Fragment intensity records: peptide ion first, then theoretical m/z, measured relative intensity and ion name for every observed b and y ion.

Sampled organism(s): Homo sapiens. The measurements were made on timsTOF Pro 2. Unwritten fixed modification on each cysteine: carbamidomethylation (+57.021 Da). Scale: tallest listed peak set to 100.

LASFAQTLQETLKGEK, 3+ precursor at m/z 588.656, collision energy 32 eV
272.160(30)[b3] 333.177(38)[y3] 461.272(51)[y4] 490.266(22)[b5] 573.822(50)[y10++] 574.356(29)[y5] 637.851(38)[y11++] 673.370(38)[y12++] 675.404(23)[y6] 746.904(53)[y13++]
790.420(100)[y14++] 804.446(21)[y7] 825.938(78)[y15++] 932.505(74)[y8] 1045.589(23)[y9] 1146.636(32)[y10] 1274.695(24)[y11]

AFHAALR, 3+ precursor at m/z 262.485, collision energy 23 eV
284.172(65)[y5++] 288.203(58)[y2] 356.172(35)[b3] 359.240(31)[y3] 427.209(12)[b4] 430.277(100)[y4] 567.336(29)[y5]

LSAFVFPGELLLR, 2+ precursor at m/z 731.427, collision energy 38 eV
175.119(7)[y1] 272.160(64)[b3] 401.287(37)[y3] 419.229(79)[b4] 514.371(49)[y4] 518.297(66)[b5] 665.366(45)[b6] 700.435(69)[y6] 797.488(96)[y7] 944.556(100)[y8]
1043.625(78)[y9] 1190.693(30)[y10] 1261.730(24)[y11] 1348.762(49)[y12]

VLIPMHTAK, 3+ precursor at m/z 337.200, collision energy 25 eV
218.150(6)[y2] 319.198(53)[y3] 342.679(100)[y6++] 456.257(43)[y4] 587.297(59)[y5] 684.350(97)[y6]

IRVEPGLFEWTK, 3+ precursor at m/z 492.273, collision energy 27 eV
282.145(24)[y4++] 355.679(30)[y5++] 412.221(19)[y6++] 434.240(20)[y3] 489.258(31)[y8++] 498.303(24)[b4] 563.282(26)[y4] 652.378(100)[b6] 681.364(14)[y11++] 710.351(34)[y5]
765.462(30)[b7] 823.435(15)[y6] 880.456(12)[y7] 1041.573(8)[b9]

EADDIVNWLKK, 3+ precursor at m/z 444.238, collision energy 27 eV
275.208(59)[y2] 394.245(100)[y6++] 431.141(38)[b4] 508.300(81)[y8++] 565.814(52)[y9++] 574.371(23)[y4] 601.332(70)[y10++] 688.414(65)[y5] 787.482(76)[y6] 900.567(34)[y7]

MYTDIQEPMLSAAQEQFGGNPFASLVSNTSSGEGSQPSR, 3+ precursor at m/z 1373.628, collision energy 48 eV
359.204(51)[y3] 396.159(39)[b3] 487.262(57)[y4] 511.186(51)[b4] 624.270(48)[b5] 631.316(100)[y6] 752.328(19)[b6] 817.380(18)[y8] 881.371(45)[b7] 904.412(45)[y9]
954.458(74)[y19++] 991.444(43)[y10] 1011.480(64)[y20++] 1068.501(76)[y22++] 1092.492(48)[y11] 1109.464(14)[b9] 1206.065(68)[y24++] 1293.567(43)[y13] 1334.615(48)[y26++] 1392.635(10)[y14]
1449.168(51)[y29++] 1451.655(6)[b13] 1505.719(42)[y15] 1592.751(30)[y16] 1619.757(70)[y32++] 1663.788(34)[y17]

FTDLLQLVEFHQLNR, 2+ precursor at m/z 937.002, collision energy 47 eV
249.123(32)[b2] 289.162(40)[y2] 364.150(40)[b3] 402.246(24)[y3] 477.234(83)[b4] 530.305(28)[y4] 590.318(40)[b5] 667.363(87)[y5] 718.377(100)[b6] 814.432(62)[y6]
831.461(54)[b7] 930.529(30)[b8] 943.474(62)[y7] 1042.543(87)[y8] 1059.572(21)[b9] 1155.627(25)[y9] 1206.641(39)[b10] 1283.686(36)[y10] 1396.770(34)[y11] 1471.758(47)[b12]

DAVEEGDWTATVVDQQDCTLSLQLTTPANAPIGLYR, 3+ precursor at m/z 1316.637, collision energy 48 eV
338.182(41)[y2] 415.182(94)[b4] 508.288(8)[y4] 544.225(49)[b5] 586.825(74)[y11++] 621.372(61)[y5] 716.273(60)[b7] 718.425(73)[y6] 789.462(75)[y7] 814.462(31)[y15++]
857.978(100)[y16++] 902.353(90)[b8] 903.505(42)[y8] 1003.400(18)[b9] 1045.059(71)[y19++] 1071.595(38)[y10] 1074.438(54)[b10] 1102.573(64)[y20++] 1172.642(30)[y11] 1175.485(55)[b11]
1273.690(64)[y12] 1274.554(52)[b12] 1288.145(40)[y23++] 1337.679(9)[y24++] 1373.622(28)[b13] 1437.737(65)[y26++] 1514.833(30)[y14] 1616.708(48)[b15]